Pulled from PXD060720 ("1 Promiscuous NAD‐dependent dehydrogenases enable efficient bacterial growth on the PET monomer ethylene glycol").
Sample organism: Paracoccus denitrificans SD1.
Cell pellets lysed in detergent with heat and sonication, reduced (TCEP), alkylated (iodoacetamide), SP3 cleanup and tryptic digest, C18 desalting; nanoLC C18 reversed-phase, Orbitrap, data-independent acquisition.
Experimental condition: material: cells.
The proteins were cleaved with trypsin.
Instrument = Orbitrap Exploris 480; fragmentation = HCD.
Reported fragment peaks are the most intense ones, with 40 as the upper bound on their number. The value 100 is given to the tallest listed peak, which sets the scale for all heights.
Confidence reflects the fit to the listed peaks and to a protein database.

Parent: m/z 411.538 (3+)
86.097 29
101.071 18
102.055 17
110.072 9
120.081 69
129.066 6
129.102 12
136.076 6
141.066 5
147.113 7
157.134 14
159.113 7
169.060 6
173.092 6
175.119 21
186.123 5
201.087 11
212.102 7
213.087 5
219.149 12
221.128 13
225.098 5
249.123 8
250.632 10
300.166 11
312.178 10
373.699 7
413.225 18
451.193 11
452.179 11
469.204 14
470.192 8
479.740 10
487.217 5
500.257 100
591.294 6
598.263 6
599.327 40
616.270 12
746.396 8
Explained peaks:
* 500.257 = y4+
* 120.081 = imm(F)
* 599.327 = y5+
* 175.119 = y1+
* 413.225 = y3+
* 101.071 = a1+
* 102.055 = imm(E)
* 469.204 = b5-H2O+
* 221.128 = TF-CO internal
* 616.270 = b6-H2O+
* 201.087 = AE internal
* 300.166 = y5++
* 479.740 = y8-H2O++
* 312.178 = y2+
* 250.632 = y4++
* 110.072 = imm(H)
* 249.123 = TF internal
* 746.396 = y6+
* 470.192 = b5-NH3+
* 373.699 = y6++
* 169.060 = b2-NH3+
* 173.092 = AE-CO internal
* 129.066 = GA internal
* 487.217 = b5+
Call: QGAETFVSTHR
Estimated probability: 0.99
Modifications: none
Chemical formula: C52H81N17O18
Intensity explained: 75%
Source protein: Glycosyl transferase, family 25 (Pden_2757, A1B5P7)
Position in protein: 174-184
Order not shown by the fragments: Q1-T5